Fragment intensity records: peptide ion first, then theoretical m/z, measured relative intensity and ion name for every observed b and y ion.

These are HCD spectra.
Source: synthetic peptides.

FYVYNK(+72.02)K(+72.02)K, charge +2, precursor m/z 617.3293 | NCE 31
147.113 / 38 (y1); 311.139 / 100 (b2); 331.198 / 5 (y4++); 347.229 / 35 (y2); 410.207 / 10 (b3); 412.729 / 4 (y5++); 462.263 / 3 (y6++); 543.795 / 4 (y7++);
547.345 / 16 (y3); 661.388 / 42 (y4); 687.314 / 1 (b5); 824.451 / 81 (y5); 923.520 / 80 (y6); 1086.583 / 8 (y7)

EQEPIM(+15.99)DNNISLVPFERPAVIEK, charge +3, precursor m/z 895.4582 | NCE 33
147.113 / 9 (y1); 258.108 / 16 (b2); 276.155 / 6 (y2); 387.151 / 6 (b3); 389.239 / 7 (y3); 593.335 / 36 (y10++); 642.869 / 4 (y11++); 656.398 / 3 (y6);
699.411 / 2 (y12++); 742.927 / 8 (y13++); 799.469 / 2 (y14++); 812.499 / 4 (y7); 856.491 / 2 (y15++); 913.512 / 5 (y16++); 941.541 / 3 (y8); 971.026 / 5 (y17++);
1044.543 / 8 (y18++); 1087.436 / 2 (b9); 1088.610 / 3 (y9); 1149.612 / 9 (y20++); 1185.663 / 100 (y10); 1284.731 / 18 (y11); 1397.815 / 7 (y12); 1484.847 / 23 (y13);
1597.931 / 3 (y14)

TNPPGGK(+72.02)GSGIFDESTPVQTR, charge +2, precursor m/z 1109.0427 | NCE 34
175.119 / 4 (y1); 216.098 / 7 (b2); 276.167 / 4 (y2); 404.225 / 3 (y3); 600.346 / 13 (y5); 701.394 / 3 (y6); 788.426 / 5 (y7); 917.469 / 12 (y8);
952.971 / 12 (y18++); 1001.497 / 100 (y19++); 1032.496 / 5 (y9); 1179.564 / 10 (y10); 1292.648 / 2 (y11); 1349.670 / 5 (y12); 1436.702 / 3 (y13); 1493.723 / 14 (y14);
1807.882 / 3 (y17); 1904.935 / 4 (y18)

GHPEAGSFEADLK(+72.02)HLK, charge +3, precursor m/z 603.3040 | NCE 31
147.113 / 68 (y1); 195.088 / 100 (b2); 260.197 / 26 (y2); 275.124 / 14 (b6++); 299.190 / 8 (y4++); 318.640 / 1 (b7++); 397.256 / 18 (y3); 421.183 / 1 (b4);
448.764 / 7 (y7++); 456.696 / 1 (b9++); 549.242 / 4 (b6); 586.819 / 1 (y9++); 597.372 / 9 (y4); 636.274 / 40 (b7); 694.364 / 26 (y12++); 706.328 / 1 (b13++);
710.456 / 7 (y5); 783.342 / 10 (b8); 807.412 / 24 (y14++); 825.483 / 29 (y6); 831.400 / 2 (b15++); 896.520 / 17 (y7); 912.385 / 4 (b9); 1025.563 / 14 (y8);
1098.449 / 2 (b11); 1172.631 / 2 (y9); 1211.533 / 6 (b12); 1316.684 / 1 (y11); 1387.722 / 12 (y12); 1411.649 / 2 (b13); 1516.764 / 3 (y13)

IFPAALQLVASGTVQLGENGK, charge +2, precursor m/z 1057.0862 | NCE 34
147.113 / 30 (y1); 204.134 / 15 (y2); 261.160 / 26 (b2); 318.177 / 25 (y3); 358.213 / 6 (b3); 447.220 / 18 (y4); 500.287 / 35 (b5); 504.241 / 69 (y5);
613.371 / 16 (b6); 617.325 / 60 (y6); 741.429 / 23 (b7); 745.384 / 41 (y7); 844.452 / 16 (y8); 854.513 / 19 (b8); 945.500 / 13 (y9); 1002.521 / 47 (y10);
1089.553 / 76 (y11); 1160.591 / 100 (y12); 1259.659 / 65 (y13); 1372.743 / 52 (y14); 1500.802 / 23 (y15); 1613.886 / 19 (y16); 1684.923 / 9 (y17)

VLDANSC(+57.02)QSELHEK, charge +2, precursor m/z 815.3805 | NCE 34
147.113 / 23 (y1); 213.160 / 48 (b2); 276.155 / 18 (y2); 328.187 / 87 (b3); 399.224 / 34 (b4); 413.214 / 100 (y3); 526.298 / 44 (y4); 616.272 / 11 (y10++);
655.341 / 15 (y5); 742.373 / 53 (y6); 870.432 / 23 (y7); 1030.462 / 58 (y8); 1117.494 / 80 (y9); 1231.537 / 54 (y10); 1302.574 / 37 (y11); 1417.601 / 71 (y12)

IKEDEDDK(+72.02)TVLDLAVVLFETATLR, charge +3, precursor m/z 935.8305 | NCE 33
175.119 / 100 (y1); 288.203 / 30 (y2); 371.229 / 43 (b3); 389.251 / 26 (y3); 419.227 / 16 (y7++); 486.256 / 31 (b4); 561.336 / 24 (y5); 690.378 / 36 (y6);
737.351 / 45 (b12++); 837.446 / 90 (y7); 950.531 / 63 (y8); 1049.599 / 59 (y9); 1146.516 / 17 (b9); 1148.667 / 32 (y10); 1473.696 / 19 (b12)

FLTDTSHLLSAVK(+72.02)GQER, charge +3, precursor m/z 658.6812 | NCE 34
175.119 / 100 (y1); 245.124 / 6 (y4++); 261.160 / 21 (b2); 304.162 / 68 (y2); 430.235 / 6 (y7++); 489.242 / 34 (y4); 655.365 / 9 (y11++); 689.358 / 33 (y5);
788.426 / 17 (y6); 857.442 / 15 (y15++); 859.463 / 14 (y7); 915.457 / 5 (b8); 946.495 / 33 (y8); 1059.579 / 39 (y9); 1172.663 / 20 (y10)

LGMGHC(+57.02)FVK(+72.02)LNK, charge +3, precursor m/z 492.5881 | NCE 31
131.081 / 12 (y2++); 147.113 / 100 (y1); 171.113 / 16 (b2); 261.156 / 51 (y2); 337.216 / 10 (y5++); 374.240 / 17 (y3); 451.704 / 73 (b8++); 574.356 / 28 (y4);
587.805 / 26 (y9++); 653.326 / 1 (y10++); 656.264 / 2 (b6); 673.424 / 18 (y5); 681.836 / 6 (y11++); 820.493 / 15 (y6); 980.523 / 4 (y7); 1329.644 / 3 (b11)

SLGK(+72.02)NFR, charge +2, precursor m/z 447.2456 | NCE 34
175.119 / 14 (y1); 201.123 / 7 (b2); 258.145 / 5 (b3); 318.677 / 2 (y4++); 322.187 / 4 (y2); 347.188 / 1 (y5++); 403.730 / 1 (y6++); 436.230 / 13 (y3);
636.346 / 8 (y4); 693.368 / 100 (y5); 806.452 / 2 (y6)